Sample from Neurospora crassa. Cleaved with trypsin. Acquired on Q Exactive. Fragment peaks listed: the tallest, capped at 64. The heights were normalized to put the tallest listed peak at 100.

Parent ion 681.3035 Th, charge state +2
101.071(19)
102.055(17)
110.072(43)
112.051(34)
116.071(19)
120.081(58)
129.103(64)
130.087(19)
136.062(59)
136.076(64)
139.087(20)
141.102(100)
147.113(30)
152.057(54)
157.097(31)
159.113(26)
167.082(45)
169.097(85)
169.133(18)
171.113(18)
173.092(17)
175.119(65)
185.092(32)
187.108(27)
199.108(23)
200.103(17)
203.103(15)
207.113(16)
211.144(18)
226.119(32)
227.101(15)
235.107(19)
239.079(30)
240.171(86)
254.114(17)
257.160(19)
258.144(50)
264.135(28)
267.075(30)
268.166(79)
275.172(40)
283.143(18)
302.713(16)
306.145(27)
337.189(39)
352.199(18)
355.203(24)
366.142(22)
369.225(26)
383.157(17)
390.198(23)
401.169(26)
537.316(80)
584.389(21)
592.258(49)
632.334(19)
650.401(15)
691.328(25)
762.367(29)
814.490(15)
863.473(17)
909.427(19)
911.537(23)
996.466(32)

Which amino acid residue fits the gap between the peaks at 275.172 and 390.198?
Subtraction gives 115.026, which matches the residue mass of aspartate (D) (115.027).

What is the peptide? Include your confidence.
S(+79.97)VVSFAVSDDQK
P(correct): 0.99
Alternative assignments: -

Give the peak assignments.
{"b2-H3PO4+": 169.097, "b3-H3PO4+": 268.166, "y1-H2O+": 129.103, "Imm-F": 120.081, "y2-NH3+": 258.144, "y5+": 592.258, "y2+": 275.172, "y9+": 996.466, "y1+": 147.113, "b2+": 267.075, "a2+": 239.079, "y7+": 762.367, "internal-SFA": 306.145, "y6+": 691.328, "b4-H3PO4+": 355.203, "y3+": 390.198, "b3+": 366.142, "Imm-Q": 101.071, "y1-NH3+": 130.087, "y8+": 909.427, "y2-H2O+": 257.160}

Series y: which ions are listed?
y1, y2, y3, y5, y6, y7, y8 and y9.

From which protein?
BTB domain-containing protein (NCU08847, V5INL1), residues 505 to 516.

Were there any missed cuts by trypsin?
No missed cleavages.